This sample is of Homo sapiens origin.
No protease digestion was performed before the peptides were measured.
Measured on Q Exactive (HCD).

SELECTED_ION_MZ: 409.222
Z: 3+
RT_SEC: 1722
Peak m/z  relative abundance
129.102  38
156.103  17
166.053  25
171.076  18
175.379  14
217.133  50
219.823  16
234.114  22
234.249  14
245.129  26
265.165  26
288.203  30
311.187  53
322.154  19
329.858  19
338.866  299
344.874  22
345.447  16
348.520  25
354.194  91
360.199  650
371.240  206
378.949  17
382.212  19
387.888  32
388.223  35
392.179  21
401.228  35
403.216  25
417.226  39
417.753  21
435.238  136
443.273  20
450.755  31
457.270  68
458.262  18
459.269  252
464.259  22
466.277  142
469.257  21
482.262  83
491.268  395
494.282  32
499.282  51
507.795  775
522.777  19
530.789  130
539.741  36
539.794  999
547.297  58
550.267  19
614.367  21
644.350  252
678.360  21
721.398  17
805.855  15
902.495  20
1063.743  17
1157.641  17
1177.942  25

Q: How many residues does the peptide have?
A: The peptide has 9 residues.

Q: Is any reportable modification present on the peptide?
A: Yes, as follows: oxidation on M9.

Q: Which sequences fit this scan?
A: FPFRKDLRM[+15.9949] (prob. 99%)

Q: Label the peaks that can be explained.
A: 166.053 [y1]; 217.133 [a2]; 245.129 [b2]; 322.154 [y2]; 360.199 [y8(3+)]; 371.240 [y3-CH4SO]; 387.888 [precursor-CH4SO(3+)]; 388.223 [precursor-CH4SO(3+) M+1]; 401.228 [internal PFR]; 403.216 [precursor-H2O(3+)]; 417.226 [y3-H2O]; 435.238 [y3]; 459.269 [y7-CH4SO(2+)]; 482.262 [y7-H2O(2+)]; 491.268 [y7(2+)]; 507.795 [y8-CH4SO(2+)]; 530.789 [y8-H2O(2+)]; 539.794 [y8(2+)]; 547.297 [internal FRKD]; 550.267 [y4]; 644.350 [internal PFRKD]; 678.360 [y5]